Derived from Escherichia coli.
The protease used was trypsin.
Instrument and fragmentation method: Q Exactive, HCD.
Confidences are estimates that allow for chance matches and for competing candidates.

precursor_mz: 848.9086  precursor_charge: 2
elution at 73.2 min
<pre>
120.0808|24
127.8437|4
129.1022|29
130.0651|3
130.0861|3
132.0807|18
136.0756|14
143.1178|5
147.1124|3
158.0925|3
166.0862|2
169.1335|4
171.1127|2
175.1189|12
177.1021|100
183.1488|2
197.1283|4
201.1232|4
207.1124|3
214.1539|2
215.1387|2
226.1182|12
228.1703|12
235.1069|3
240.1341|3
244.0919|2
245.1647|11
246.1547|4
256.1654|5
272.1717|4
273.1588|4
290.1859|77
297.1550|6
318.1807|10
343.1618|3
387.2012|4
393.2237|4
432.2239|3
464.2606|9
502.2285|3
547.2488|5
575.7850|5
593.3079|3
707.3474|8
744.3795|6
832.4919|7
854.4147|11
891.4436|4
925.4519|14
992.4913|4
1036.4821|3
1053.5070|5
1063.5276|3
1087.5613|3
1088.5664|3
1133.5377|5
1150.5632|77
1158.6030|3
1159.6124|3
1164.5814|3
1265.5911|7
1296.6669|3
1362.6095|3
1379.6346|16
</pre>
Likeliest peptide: [Carbamidomethyl]-FLNDPQAFNEAFAR
Confidence: 0.65
Alternative assignments: anything else (prob. 0.35)
Precursor neutral mass: 1695.803 Da
Annotation:
<pre>
120.0808|24 immonium F
127.8437|4 ?
129.1022|29 ?
130.0651|3 ?
130.0861|3 ?
132.0807|18 ?
136.0756|14 ?
143.1178|5 ?
147.1124|3 ?
158.0925|3 y1-NH3+
166.0862|2 ?
169.1335|4 ?
171.1127|2 ?
175.1189|12 y1+
177.1021|100 a1+
183.1488|2 ?
197.1283|4 ?
201.1232|4 ?
207.1124|3 ?
214.1539|2 ?
215.1387|2 ?
226.1182|12 int(PQ)
228.1703|12 ?
235.1069|3 ?
240.1341|3 ?
244.0919|2 int(NE)
245.1647|11 ?
246.1547|4 y2+
256.1654|5 ?
272.1717|4 ?
273.1588|4 ?
290.1859|77 a2+
297.1550|6 int(PQA)
318.1807|10 b2+
343.1618|3 int(LND)
387.2012|4 ?
393.2237|4 y3+
432.2239|3 b3+
464.2606|9 y4+
502.2285|3 ?
547.2488|5 b4+
575.7850|5 y10++
593.3079|3 y5+
707.3474|8 y6+
744.3795|6 ?
832.4919|7 ?
854.4147|11 y7+
891.4436|4 ?
925.4519|14 y8+
992.4913|4 ?
1036.4821|3 y9-NH3+
1053.5070|5 y9+
1063.5276|3 ?
1087.5613|3 ?
1088.5664|3 ?
1133.5377|5 y10-NH3+
1150.5632|77 y10+
1158.6030|3 ?
1159.6124|3 ?
1164.5814|3 ?
1265.5911|7 y11+
1296.6669|3 ?
1362.6095|3 y12-NH3+
1379.6346|16 y12+
</pre>